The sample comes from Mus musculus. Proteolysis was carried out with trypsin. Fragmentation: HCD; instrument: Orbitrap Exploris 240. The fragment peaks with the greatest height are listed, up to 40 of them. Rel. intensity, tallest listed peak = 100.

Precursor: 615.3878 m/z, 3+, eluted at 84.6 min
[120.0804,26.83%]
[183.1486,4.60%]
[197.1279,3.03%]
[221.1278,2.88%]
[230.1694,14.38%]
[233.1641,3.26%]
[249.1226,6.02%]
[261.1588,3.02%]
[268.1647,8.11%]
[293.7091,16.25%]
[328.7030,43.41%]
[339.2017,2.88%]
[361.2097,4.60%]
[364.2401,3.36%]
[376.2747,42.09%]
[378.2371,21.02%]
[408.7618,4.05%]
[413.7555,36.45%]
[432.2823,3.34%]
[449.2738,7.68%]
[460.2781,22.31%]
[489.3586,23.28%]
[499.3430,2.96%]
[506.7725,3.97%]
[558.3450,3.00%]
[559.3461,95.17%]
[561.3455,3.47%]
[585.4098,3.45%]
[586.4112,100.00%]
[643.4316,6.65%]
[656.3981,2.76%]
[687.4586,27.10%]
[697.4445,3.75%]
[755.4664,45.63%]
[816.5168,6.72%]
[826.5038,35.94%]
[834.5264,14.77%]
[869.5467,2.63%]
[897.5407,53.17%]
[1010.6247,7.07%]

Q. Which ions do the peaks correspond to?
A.
y1: 376.27
y2: 489.36
y3: 586.41
y3^2+: 293.71
y4: 687.46
y5: 834.53
b1: 361.21
b2: 460.28
b3: 559.35
b4: 656.40
b5: 755.47
b6: 826.50
b7: 897.54
b8: 1010.62
y5-H2O: 816.52
y5-H2O^2+: 408.76
a2: 432.28
a7: 869.55
internal VP: 197.13
internal FT-CO: 221.13
internal LF-CO: 233.16
internal FT: 249.12
internal LF: 261.16
internal PVA: 268.16
internal PVAA: 339.20
F immonium: 120.08
whole tag: 230.17

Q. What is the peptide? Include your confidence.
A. (tmt)-MVVPVAALFTPLK(tmt) (prob. 99%)

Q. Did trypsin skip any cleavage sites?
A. It has none.

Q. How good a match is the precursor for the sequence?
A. The calculated m/z comes out at 615.3876, for an error of +0.3 ppm.

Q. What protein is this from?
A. Protein transport protein Sec23A (Sec23a, Q01405), residues 34 to 46.

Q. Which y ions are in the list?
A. y1, y2, y3, y4 and y5.